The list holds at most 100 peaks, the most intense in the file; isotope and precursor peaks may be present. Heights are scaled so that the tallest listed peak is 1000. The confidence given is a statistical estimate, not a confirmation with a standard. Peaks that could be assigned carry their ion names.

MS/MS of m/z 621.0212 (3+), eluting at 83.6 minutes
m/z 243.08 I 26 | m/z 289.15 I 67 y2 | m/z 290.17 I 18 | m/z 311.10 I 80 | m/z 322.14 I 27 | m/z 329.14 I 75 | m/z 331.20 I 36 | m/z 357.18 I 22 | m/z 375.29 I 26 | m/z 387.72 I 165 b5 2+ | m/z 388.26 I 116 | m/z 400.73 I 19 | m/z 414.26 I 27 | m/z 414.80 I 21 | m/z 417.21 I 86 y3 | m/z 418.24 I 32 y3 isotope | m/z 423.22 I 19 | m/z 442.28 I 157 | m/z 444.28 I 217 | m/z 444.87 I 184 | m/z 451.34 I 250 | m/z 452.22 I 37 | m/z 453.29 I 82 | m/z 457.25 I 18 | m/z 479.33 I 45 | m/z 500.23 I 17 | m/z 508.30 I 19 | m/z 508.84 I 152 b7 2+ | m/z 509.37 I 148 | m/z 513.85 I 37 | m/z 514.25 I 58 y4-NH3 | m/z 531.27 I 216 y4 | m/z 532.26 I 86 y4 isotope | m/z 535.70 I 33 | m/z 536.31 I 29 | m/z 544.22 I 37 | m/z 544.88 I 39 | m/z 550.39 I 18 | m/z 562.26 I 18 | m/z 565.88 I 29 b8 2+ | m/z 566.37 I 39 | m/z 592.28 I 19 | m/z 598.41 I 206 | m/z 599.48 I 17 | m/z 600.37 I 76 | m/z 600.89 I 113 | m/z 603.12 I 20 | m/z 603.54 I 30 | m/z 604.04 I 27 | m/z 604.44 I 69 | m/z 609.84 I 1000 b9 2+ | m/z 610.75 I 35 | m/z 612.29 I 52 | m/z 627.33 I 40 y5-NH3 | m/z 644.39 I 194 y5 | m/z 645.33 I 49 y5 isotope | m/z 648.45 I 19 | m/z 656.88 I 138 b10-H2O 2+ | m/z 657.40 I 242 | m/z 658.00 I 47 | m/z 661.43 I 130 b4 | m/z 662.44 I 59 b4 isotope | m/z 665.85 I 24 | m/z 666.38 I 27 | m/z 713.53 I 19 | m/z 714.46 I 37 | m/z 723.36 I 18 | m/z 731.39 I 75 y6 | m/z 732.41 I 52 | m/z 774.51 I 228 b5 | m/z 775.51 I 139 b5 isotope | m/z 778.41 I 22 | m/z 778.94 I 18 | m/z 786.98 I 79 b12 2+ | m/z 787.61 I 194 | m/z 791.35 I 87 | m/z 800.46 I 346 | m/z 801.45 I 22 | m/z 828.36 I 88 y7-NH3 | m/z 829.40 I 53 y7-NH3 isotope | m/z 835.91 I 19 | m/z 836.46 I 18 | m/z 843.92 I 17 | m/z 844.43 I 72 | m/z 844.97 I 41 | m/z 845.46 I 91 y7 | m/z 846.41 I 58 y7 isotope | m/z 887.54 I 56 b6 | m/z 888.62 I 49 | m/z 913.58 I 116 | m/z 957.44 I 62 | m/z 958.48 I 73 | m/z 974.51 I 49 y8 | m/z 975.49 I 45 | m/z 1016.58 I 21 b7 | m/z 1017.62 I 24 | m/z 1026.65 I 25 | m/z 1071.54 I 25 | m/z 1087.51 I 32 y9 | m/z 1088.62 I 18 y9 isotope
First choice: [TMTpro]-AVSVIIENSLNQNR [0.99]
Chemical formula: C73[13C]7H138N22[15N]2O26
Calculated mass: 1860.0390 Da
Explained intensity: 44%
Bond coverage: 9 of 13
Stretches of unproven order: A1-V4, N13-R14

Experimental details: Sample: Streptomyces formicae. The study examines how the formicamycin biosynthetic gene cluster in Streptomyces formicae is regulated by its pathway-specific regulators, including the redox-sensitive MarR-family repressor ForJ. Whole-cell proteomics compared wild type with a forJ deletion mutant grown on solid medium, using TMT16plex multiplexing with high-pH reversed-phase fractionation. Sample conditions: material: whole-cell biomass; medium: SFM agar; time: 5 days growth. Proteins were digested with trypsin. Instrument: Orbitrap Eclipse (fragmentation by CID). Fragment tolerance: 0.5 m/z.